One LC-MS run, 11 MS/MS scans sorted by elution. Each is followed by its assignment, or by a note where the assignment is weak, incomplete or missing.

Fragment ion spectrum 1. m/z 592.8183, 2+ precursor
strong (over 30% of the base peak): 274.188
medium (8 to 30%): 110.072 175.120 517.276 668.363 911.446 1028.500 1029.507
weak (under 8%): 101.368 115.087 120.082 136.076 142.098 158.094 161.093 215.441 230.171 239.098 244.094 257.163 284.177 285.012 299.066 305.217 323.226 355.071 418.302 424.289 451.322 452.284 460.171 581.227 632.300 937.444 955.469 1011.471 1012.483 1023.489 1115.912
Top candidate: [TMTpro]-FTDAGDVR [70%]; another sequence or form [30%]
Fragment annotation: 274.19 [y2]; 175.12 [y1]; 517.28 [y5]; 911.45 [b6]; 668.36 [b3]; 452.28 [b1]; 257.16 [y2-17]; 305.22 [tag ion]; 120.08 [immonium F]; 158.09 [y1-17]; 244.09 [DAG internal]; 424.29 [a1]; 632.30 [y6]

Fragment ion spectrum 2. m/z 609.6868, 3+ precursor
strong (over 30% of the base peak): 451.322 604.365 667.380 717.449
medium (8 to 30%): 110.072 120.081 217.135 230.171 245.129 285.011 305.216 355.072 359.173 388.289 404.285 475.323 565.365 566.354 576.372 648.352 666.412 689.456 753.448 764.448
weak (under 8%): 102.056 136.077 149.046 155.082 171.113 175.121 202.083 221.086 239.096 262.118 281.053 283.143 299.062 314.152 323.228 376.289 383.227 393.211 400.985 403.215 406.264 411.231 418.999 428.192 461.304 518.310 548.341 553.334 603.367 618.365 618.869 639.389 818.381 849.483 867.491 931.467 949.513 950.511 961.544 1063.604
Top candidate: [TMTpro]-TQQARATGAGEK[TMTpro] selected as M+1 [20%]; [TMTpro]-SLASTGAGPVC[Carbamidomethyl]AK[TMTpro] [10%]; another sequence or form [70%]
Another sequence also explains some of the peaks.
Fragment annotation (top candidate): 451.32 [y1]; 305.22 [tag ion]; 406.26 [b1]; 102.06 [immonium E]; 383.23 [y5^2+]

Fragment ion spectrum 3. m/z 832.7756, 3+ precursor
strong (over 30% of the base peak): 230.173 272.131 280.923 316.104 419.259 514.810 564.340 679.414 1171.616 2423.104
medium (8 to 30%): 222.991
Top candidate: no confident match

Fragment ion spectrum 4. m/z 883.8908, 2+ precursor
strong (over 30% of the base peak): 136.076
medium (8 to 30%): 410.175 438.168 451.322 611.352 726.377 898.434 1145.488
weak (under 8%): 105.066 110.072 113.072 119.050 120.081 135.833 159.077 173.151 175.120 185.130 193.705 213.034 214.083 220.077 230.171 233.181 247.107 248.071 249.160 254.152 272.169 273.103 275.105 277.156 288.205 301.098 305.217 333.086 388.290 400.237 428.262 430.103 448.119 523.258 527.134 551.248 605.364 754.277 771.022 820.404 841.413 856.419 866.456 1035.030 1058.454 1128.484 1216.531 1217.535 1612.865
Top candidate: no confident match

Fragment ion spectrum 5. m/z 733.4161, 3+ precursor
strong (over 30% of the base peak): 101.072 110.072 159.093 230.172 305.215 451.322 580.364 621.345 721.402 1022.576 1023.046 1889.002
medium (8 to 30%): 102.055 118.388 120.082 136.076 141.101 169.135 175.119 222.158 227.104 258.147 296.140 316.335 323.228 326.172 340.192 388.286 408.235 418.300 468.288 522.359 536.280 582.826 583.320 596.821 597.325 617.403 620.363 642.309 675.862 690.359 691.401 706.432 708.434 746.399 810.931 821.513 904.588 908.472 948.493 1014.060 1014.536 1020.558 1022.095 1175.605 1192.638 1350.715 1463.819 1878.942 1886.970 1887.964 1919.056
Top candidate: no peptide assigned

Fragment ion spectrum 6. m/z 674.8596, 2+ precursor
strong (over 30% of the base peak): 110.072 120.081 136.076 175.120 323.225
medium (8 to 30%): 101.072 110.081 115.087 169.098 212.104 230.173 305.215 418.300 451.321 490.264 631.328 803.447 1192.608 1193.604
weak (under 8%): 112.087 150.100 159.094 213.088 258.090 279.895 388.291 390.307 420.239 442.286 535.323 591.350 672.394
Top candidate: none found

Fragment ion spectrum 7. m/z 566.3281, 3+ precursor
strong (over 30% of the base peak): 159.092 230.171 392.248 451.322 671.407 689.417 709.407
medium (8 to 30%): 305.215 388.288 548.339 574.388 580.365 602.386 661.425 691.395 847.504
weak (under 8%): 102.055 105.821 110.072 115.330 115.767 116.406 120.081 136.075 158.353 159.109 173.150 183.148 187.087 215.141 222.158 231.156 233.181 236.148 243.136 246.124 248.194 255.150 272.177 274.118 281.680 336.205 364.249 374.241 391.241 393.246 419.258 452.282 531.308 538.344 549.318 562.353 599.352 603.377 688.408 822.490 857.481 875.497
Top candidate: [TMTpro]-SPLSWIEEK[TMTpro] [90%]
Cleavages seen: 7 of 8; Protein match: Biliverdin reductase A (Blvra, Q9CY64)
Fragment annotation: 451.32 [y1]; 159.09 [immonium W]; 689.42 [b4]; 392.25 [b1]; 671.41 [b4-18]; 709.41 [y3]; 602.39 [b3]; 580.37 [y2]; 305.22 [tag ion]; 691.40 [y3-18]; 847.50 [a5]; 661.43 [a4]; 574.39 [a3]; 875.50 [b5]; 822.49 [y4]; 857.48 [b5-18]; 274.12 [SW internal]; 562.35 [y2-18]; 364.25 [a1]; 243.14 [IE internal]; 246.12 [SW-28 internal]; 215.14 [IE-28 internal]; 102.06 [immonium E]; 281.68 [y2-18^2+]

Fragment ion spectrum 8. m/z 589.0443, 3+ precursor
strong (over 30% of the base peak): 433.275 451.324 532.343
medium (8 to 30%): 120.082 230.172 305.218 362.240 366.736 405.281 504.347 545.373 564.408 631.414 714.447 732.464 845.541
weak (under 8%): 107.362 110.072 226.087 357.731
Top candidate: [TMTpro]-QVVTLLNELK[TMTpro] [95%]
Cleavages seen: 7 of 9
Fragment annotation: 532.34 [b2]; 433.28 [b1]; 451.32 [y1]; 564.41 [y2]; 732.46 [b4]; 405.28 [a1]; 714.45 [b4-18]; 504.35 [a2]; 631.41 [b3]; 305.22 [tag ion]; 845.54 [b5]

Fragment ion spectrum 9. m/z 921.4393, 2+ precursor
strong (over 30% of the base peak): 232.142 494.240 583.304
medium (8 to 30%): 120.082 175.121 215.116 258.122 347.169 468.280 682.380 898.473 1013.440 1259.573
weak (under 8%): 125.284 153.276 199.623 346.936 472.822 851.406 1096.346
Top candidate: unidentified

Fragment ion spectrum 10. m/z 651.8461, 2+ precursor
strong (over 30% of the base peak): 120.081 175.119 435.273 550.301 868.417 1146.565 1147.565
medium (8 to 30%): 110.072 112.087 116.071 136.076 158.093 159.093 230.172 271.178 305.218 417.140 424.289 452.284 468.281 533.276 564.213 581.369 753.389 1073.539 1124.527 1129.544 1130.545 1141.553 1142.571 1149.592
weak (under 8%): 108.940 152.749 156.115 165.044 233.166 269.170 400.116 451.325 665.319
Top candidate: none found

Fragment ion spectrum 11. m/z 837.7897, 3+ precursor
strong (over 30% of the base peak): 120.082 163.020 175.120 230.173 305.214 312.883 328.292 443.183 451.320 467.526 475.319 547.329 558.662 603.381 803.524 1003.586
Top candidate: unassigned

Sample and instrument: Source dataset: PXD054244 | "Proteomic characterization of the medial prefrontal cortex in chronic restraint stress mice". Taxon: Mus musculus. Conditions of this sample: material: medial prefrontal cortex. Digestion was done with trypsin. Which instrument? Orbitrap Fusion Lumos.